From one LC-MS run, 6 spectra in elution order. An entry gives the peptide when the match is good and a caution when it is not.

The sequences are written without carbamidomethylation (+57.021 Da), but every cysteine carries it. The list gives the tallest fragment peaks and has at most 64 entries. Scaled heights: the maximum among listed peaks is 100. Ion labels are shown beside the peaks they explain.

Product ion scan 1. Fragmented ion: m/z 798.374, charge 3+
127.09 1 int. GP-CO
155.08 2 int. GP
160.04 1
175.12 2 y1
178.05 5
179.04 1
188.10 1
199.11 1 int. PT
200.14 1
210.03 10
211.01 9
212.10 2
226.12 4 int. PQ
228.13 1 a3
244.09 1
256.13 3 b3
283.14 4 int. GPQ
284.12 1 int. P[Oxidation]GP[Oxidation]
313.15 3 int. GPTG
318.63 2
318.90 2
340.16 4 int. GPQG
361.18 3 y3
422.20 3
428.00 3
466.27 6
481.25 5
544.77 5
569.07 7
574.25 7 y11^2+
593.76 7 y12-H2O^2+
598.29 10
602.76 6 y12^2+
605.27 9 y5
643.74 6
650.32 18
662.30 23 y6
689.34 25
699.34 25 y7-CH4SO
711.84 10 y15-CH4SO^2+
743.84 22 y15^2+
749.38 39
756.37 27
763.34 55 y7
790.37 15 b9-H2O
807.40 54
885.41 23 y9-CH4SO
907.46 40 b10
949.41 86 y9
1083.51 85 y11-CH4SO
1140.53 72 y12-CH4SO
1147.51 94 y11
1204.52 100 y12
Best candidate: TGPP[Oxidation]GP[Oxidation]P[Oxidation]GVVGPQGPTGETGPM[Oxidation]GER
Match confidence: 0.20
Alternative assignments: TGPP[Oxidation]GP[Oxidation]P[Oxidation]GVVGPQGPTGETGP[Oxidation]MGER (0.10); another sequence or form (0.70)

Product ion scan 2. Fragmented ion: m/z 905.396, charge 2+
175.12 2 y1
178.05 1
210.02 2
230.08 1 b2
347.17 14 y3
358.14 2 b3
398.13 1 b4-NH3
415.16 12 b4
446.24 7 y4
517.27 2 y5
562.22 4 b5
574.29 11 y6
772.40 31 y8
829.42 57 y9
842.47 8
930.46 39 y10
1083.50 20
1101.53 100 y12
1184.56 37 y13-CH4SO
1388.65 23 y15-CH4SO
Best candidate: [Carbamyl]-GEQGFM[Oxidation]GNTGPTGAVGDR
Match confidence: 0.85
Alternative assignments: another sequence or form (0.15)
Formula: C72H112N24O29S

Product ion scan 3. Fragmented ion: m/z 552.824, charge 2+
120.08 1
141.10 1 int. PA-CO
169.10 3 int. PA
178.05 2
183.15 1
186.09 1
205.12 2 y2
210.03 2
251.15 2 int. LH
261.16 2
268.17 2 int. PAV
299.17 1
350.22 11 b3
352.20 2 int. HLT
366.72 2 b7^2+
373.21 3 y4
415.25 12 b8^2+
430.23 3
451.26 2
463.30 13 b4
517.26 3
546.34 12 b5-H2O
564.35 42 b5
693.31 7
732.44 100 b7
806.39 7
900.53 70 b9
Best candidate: VLHLTPAPAVS
Match confidence: 0.99
Alternative assignments: none close
Formula: C51H85N13O14

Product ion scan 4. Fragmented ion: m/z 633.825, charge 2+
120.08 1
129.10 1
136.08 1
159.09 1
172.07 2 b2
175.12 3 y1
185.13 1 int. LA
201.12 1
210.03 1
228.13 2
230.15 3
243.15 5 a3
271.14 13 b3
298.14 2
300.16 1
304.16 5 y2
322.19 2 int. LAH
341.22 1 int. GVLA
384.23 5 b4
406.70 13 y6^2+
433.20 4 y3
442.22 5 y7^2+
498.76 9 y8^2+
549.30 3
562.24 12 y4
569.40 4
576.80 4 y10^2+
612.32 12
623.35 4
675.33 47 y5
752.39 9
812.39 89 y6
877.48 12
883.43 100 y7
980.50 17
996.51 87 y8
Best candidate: [Carbamyl]-AGVLAHLEEER
Match confidence: 0.85
Alternative assignments: another sequence or form (0.15)
Formula: C53H87N17O19

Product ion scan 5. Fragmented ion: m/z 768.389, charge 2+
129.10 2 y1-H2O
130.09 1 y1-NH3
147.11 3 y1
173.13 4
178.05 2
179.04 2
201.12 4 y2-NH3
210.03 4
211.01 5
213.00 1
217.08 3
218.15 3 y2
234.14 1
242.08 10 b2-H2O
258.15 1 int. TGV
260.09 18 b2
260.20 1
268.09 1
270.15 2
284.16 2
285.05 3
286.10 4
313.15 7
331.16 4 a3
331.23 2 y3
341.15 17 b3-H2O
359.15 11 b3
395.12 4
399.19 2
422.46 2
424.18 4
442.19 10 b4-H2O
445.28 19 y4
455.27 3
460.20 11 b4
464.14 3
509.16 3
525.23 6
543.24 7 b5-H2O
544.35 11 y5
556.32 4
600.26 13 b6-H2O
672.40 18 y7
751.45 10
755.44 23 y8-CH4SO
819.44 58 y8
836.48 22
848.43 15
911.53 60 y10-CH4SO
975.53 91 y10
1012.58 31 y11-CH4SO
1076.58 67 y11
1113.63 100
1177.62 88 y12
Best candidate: [Carbamyl]-DTVTTGVM[Oxidation]GAVNLAK
Match confidence: 0.75
Alternative assignments: another sequence or form (0.25)

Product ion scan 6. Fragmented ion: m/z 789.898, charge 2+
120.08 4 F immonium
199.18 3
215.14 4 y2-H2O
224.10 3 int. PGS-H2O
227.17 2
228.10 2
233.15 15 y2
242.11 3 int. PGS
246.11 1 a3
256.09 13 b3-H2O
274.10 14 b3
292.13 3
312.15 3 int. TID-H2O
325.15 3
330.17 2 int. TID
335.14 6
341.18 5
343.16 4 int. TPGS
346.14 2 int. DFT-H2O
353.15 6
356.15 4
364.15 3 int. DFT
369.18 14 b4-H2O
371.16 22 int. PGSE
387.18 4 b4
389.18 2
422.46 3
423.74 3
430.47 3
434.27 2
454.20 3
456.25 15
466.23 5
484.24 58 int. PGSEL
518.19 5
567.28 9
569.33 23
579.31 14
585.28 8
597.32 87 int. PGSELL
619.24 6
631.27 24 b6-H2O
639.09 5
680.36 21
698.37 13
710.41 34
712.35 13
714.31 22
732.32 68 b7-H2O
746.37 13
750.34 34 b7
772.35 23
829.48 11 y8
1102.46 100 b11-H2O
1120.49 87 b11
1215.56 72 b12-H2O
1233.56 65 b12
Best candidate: DGTIDFTPGSELLIT
Match confidence: 0.90
Alternative assignments: none close
Formula: C70H111N15O26

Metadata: This sample is of Homo sapiens origin. Sample conditions: clinical group: ovarian cancer metastasis; extract: ECM enrichment, urea solubilization, trypsin digest. Enzyme used for proteolysis: trypsin. Instrument | Q Exactive.